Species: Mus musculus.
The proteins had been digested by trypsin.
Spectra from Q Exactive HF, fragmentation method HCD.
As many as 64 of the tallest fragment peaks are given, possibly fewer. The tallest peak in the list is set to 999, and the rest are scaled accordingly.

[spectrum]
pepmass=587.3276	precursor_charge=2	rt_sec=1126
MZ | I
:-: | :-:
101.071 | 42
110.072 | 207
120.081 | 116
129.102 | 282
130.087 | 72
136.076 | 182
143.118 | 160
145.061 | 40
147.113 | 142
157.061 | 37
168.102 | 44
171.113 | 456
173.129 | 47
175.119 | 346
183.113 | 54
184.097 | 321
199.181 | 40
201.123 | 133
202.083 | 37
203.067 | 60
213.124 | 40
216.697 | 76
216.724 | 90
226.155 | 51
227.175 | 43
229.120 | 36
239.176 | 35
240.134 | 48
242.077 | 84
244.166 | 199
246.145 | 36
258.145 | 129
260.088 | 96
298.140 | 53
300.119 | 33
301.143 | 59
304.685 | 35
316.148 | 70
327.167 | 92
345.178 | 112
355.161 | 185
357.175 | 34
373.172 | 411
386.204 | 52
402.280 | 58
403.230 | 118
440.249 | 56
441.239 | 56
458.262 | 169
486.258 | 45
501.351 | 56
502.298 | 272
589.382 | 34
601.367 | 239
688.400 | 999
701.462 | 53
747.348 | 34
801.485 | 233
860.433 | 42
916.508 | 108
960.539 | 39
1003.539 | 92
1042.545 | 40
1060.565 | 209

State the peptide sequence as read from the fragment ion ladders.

Precursor neutral mass is 1172.641 Da (m/z 587.3276, charge state 2+).

y ions, from the C-terminus, starting at water plus a proton (19.018):
y1 175.119: +156.101 = R
y 403.230: +228.111 = possibly D + L/I, or E + V, or M + P (order not shown)
y 502.298: +99.068 = V
y 601.367: +99.069 = V
y 688.400: +87.033 = S
y 801.485: +113.085 = L/I
y 916.508: +115.023 = D
y 1003.539: +87.031 = S
y 1060.565: +57.026 = G
Between the last y ion and the whole peptide (MH+): 113.08 = L/I

b series (read from the N-terminus; start 1.007, a proton):
b2 171.113: +170.106 = possibly A + V, or G + L/I (order not shown)
b3 258.145: +87.032 = S
b4 373.172: +115.027 = D
b5 486.258: +113.086 = L/I

Reading, N- to C-terminus: LGSDLSVV[228.111 Da]R (unresolved stretches are given as masses). Any L could be I.

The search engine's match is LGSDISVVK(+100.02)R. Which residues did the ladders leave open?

Gap 228.111 -> K(+100.02) (228.111)
Calculated mass 1172.640 Da; observed 1172.641 Da.

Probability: 0.90
Ion assignments: 143.12 [a(2)]; 145.06 [int GS]; 171.11 [b(2)]; 173.13 [int IS-CO]; 175.12 [y(1)]; 183.11 [int IS-H2O]; 201.12 [int IS]; 203.07 [int SD]; 229.12 [int DI]; 240.13 [b(3)-H2O]; 242.08 [int GSD-H2O]; 258.15 [b(3)]; 260.09 [int GSD]; 298.14 [int SDI-H2O]; 316.15 [int SDI]; 345.18 [a(4)]; 355.16 [b(4)-H2O]; 373.17 [b(4)]; 386.20 [y(2)-NH3]; 403.23 [y(2)]; 458.26 [a(5)]; 486.26 [b(5)]; 502.30 [y(3)]; 601.37 [y(4)]; 688.40 [y(5)]; 801.49 [y(6)]; 916.51 [y(7)]; 1003.54 [y(8)]; 1042.55 [y(9)-H2O]; 1060.57 [y(9)]